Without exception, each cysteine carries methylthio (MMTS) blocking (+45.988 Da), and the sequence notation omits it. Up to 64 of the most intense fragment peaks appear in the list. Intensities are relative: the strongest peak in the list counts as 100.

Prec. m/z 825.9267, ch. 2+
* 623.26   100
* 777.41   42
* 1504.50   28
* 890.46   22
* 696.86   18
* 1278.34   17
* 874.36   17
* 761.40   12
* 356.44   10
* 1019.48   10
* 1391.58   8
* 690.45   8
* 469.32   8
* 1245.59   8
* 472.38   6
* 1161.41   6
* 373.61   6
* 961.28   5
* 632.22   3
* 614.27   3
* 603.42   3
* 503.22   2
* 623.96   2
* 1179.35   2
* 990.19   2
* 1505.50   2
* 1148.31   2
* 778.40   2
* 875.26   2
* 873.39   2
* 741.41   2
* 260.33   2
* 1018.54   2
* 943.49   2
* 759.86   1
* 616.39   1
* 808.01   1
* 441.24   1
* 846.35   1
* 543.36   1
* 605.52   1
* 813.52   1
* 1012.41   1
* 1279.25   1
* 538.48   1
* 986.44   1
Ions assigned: y4 at 472.38; y5 +M at 603.42; y6 +S at 690.45; y7 +S at 777.41; y8 +I at 890.46; y9 +E at 1019.48; y11 +PE at 1245.59; y11++ at 623.26; y12++ +F at 696.86; b4 at 503.22; b5 +E at 632.22; b6 +E at 761.40; b7 +I at 874.36; b8 +S at 961.28; b10 +SM at 1179.35; b11 +V at 1278.34; b12 +L at 1391.58; b13 +I at 1504.50; b5-H2O at 614.27; b10-H2O at 1161.41; y7 isotope at 778.40; b7 isotope at 875.26; b11 isotope at 1279.25; b13 isotope at 1505.50
Putative IDs:
* [Gln->pyro-Glu]-QFFPEEISSMVLIK: 0.99
Elemental formula: C78H119N15O22S | Error: +0.8 ppm | Matched intensity: 86% | Cleavages seen: 12 of 13 | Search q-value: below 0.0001 | Protein match: Heat shock 70 kDa protein cognate 4 (hsp70, Q45XA6) | Residues: 113-126

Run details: The sample originates from Bemisia tabaci. Adults ground in liquid nitrogen, TCA-acetone precipitation, urea solubilisation, DTT reduction, MMTS blocking, trypsin digestion, SPE desalting; nanoLC C18 on LTQ Orbitrap Velos, top-10 DDA, triplicate injections with blanks. Experimental condition: material: whole adult insects; medium: cotton seedlings. Digest: trypsin. Note that the instrument was LTQ Orbitrap Velos. Fragment tolerance: 0.5 m/z.